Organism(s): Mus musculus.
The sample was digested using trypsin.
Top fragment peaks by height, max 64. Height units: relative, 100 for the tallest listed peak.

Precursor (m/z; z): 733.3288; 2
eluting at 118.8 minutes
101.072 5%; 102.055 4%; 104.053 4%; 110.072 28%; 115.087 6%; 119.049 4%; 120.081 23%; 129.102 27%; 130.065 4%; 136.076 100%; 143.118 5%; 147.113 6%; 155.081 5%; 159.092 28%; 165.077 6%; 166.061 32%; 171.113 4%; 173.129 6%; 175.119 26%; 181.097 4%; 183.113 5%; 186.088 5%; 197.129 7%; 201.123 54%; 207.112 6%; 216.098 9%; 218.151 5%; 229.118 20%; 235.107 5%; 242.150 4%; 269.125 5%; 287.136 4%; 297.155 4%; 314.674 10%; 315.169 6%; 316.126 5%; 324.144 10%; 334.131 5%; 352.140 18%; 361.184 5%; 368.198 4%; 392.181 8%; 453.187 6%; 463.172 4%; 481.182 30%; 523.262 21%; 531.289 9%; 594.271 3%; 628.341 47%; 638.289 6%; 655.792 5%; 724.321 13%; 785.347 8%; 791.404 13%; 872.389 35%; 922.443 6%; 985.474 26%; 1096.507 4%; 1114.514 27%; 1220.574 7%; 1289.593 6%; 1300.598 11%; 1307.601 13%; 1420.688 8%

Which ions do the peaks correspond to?
175.12 (y1 +R); 523.26 (y4 +SNF); 638.29 (y5 +D); 872.39 (y7 +SF); 985.47 (y8 +I); 1114.51 (y9 +E); 1300.60 (y10 +W); 166.06 (b1 +[+27.9949]-H); 352.14 (b2 +W); 481.18 (b3 +E); 594.27 (b4 +I); 1096.51 (y9-H2O); 334.13 (b2-H2O); 463.17 (b3-H2O); 324.14 (a2); 453.19 (a3); 724.32 (p-H2O^2); 173.13 (internal-IS-CO); 183.11 (internal-IS-H2O); 201.12 (internal-IS); 207.11 (internal-SF-CO); 235.11 (internal-SF); 316.13 (internal-WE); 102.06 (Imm-E); 110.07 (Imm-H); 120.08 (Imm-F); 159.09 (Imm-W)

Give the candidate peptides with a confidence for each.
  [+27.9949]-HWEISFDSNFR (prob. 0.90)

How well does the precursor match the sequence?
Since the calculated m/z is 733.3284, the error works out to +0.6 ppm.

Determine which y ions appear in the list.
y1, y4, y5, y7, y8, y9 and y10.

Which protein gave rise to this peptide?
Cubilin (Cubn, Q9JLB4), residues 2842 to 2852.

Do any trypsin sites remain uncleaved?
No missed sites.